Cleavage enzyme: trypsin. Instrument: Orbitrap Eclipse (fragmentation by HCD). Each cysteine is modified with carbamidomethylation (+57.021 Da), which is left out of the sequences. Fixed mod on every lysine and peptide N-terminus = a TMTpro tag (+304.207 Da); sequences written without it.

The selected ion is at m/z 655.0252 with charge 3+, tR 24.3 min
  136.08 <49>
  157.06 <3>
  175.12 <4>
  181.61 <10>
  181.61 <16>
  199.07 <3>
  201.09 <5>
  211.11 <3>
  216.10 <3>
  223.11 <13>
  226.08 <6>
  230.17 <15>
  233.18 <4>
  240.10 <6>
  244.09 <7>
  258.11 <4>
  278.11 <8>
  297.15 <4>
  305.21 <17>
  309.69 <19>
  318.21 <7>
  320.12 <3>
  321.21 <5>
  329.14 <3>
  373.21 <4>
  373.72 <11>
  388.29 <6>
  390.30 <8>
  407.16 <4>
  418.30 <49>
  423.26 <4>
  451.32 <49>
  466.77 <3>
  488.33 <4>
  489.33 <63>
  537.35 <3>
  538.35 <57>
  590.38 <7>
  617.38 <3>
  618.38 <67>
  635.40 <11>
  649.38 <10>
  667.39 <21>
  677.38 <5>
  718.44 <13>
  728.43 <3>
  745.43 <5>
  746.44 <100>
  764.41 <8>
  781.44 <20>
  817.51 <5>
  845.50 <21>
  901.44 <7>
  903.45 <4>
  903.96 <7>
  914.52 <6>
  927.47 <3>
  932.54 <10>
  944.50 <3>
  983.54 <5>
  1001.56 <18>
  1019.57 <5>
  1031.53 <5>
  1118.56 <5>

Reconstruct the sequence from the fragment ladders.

A precursor at m/z 655.0252 with charge 3+ means a neutral mass of 1962.054 Da.

y series, read from the C-terminus, starting from water plus a proton (19.018):
y1 451.32: +432.30 = K(+304.21)
y2 538.35: +87.03 = S
y3 667.39: +129.04 = E
y4 781.44: +114.05 = N
y5 944.50: +163.06 = Y
y6 1031.53: +87.03 = S
y7 1118.56: +87.03 = S
What is left from the last y ion to MH+: 844.50 = a gap that this step does not resolve

Series: b; read from: N-terminus; start: a proton (1.007):
b1 418.30: +417.29 = L/I with the terminal +304.21
b2 489.33: +71.03 = A
b3 618.38: +129.05 = E
b4 746.44: +128.06 = Q
b5 845.50: +99.06 = V
b6 932.54: +87.04 = S
b7 1019.57: +87.03 = S

Match = LAEQVSSYNESK, mass (calc.) = 1962.056 Da. Caveat: nothing in these steps tells L from I.

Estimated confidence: 99%
Fragment annotation:
136.08 → immonium Y
201.09 → int(AE)
216.10 → int(NE-CO)
226.08 → int(NE-H2O)
240.10 → int(EQ-H2O)
244.09 → int(NE)
258.11 → int(EQ)
278.11 → int(YN)
305.21 → cleaved tag
329.14 → int(AEQ)
390.30 → a1
407.16 → int(YNE)
418.30 → b1
451.32 → y1
489.33 → b2
538.35 → y2
590.38 → a3
618.38 → b3
649.38 → y3-H2O
667.39 → y3
718.44 → a4
728.43 → b4-H2O
746.44 → b4
764.41 → y4-NH3
781.44 → y4
817.51 → a5
845.50 → b5
914.52 → b6-H2O
927.47 → y5-NH3
932.54 → b6
944.50 → y5
1001.56 → b7-H2O
1019.57 → b7
1031.53 → y6
1118.56 → y7